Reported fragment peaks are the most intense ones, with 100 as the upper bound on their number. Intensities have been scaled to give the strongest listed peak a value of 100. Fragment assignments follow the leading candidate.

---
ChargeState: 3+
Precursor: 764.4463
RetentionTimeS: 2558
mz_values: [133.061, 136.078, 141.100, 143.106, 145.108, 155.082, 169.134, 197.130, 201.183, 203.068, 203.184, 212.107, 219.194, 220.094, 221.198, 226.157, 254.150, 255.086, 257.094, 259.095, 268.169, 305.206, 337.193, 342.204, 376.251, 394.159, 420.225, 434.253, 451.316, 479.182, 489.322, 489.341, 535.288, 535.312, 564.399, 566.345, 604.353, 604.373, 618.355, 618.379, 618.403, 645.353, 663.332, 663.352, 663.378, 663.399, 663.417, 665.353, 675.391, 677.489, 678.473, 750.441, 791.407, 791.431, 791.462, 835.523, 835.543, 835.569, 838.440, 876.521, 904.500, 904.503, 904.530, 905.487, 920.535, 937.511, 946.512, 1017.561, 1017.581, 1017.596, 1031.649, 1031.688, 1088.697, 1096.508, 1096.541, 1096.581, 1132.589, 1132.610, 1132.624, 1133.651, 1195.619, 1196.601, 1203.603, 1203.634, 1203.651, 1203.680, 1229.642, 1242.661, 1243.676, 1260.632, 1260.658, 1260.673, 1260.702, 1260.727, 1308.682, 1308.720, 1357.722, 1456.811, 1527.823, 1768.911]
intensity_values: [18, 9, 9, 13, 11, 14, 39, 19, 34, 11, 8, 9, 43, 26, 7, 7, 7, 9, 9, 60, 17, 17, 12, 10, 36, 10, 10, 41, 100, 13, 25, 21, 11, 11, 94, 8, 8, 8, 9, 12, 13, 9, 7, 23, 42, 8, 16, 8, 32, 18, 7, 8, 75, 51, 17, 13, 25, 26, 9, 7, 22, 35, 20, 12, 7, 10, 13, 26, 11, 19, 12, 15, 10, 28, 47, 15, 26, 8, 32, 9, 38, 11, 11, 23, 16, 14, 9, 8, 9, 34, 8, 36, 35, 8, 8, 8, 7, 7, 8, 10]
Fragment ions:
451.316 y(1)
564.399 y(2)
791.431 b(4)
434.253 b(1)
1260.673 b(9)
904.503 b(5)
835.543 y(5)
663.352 b(3)
677.489 y(3)
1203.651 b(8)
1031.688 y(7)
535.312 b(2)
1017.581 b(6)
1088.697 y(8)
342.204 int. LLD
645.353 b(3)-H2O
1132.610 b(7)
1527.823 b(12)
1242.661 b(9)-H2O
920.535 y(15)-H2O^2+
254.150 int. GPV
1456.811 b(11)
1357.722 b(10)
Likeliest peptide: [+304.2054]-ETQQLLDAGPVASLLK[+304.2054] (confidence 0.99)
Elemental formula: C88[13C]14H175N25[15N]2O31; Calculated monoisotopic mass: 2290.3358 Da; Share of listed intensity explained: 29%; From protein: CAF17 C-terminal domain-containing protein (Ahy_B05g079077, A0A444Z8X5); Residues: 30-45; Organism: Arachis hypogaea; Measured neutral mass: 2290.317 Da; Order taken from the database: none

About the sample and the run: The material is from Arachis hypogaea. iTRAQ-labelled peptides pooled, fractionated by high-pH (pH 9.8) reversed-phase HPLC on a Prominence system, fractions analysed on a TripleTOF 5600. Conditions of this sample: run type: fraction series; material: shell; extract: high-pH reversed-phase peptide fraction; itraq channels: mixed treatment conditions. For digestion, trypsin was used. Instrument: TripleTOF 5600.